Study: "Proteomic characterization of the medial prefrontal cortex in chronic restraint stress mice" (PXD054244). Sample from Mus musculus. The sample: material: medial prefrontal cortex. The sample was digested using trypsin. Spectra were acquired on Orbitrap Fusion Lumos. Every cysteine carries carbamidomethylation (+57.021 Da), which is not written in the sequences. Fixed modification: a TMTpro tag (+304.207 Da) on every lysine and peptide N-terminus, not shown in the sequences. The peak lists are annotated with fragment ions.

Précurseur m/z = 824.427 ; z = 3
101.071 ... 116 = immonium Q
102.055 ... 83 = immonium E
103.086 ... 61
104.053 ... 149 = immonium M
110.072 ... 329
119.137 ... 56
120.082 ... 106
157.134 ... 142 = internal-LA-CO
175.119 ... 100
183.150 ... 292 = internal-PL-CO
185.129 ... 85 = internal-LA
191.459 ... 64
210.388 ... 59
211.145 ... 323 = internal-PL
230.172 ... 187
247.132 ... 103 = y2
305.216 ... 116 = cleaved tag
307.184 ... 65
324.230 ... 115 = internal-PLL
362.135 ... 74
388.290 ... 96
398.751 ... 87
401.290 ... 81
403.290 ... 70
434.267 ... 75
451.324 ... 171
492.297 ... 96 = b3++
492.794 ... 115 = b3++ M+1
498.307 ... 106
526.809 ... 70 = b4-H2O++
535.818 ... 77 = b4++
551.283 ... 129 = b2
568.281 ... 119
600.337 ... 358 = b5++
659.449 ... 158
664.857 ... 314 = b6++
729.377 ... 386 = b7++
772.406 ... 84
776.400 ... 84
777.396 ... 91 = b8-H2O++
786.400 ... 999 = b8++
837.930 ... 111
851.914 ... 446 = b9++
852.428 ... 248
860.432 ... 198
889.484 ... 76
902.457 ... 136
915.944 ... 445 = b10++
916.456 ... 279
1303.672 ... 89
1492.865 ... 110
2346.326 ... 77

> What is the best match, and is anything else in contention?
MDKSEEENMQPLLALD, probability 99%

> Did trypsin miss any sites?
Cleavage was missed after K3, for a total of 1.

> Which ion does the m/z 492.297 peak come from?
m/z 492.297 is due to b3++, that is, the first 3 residues (MDK), charge 2+.

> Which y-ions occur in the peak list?
y2.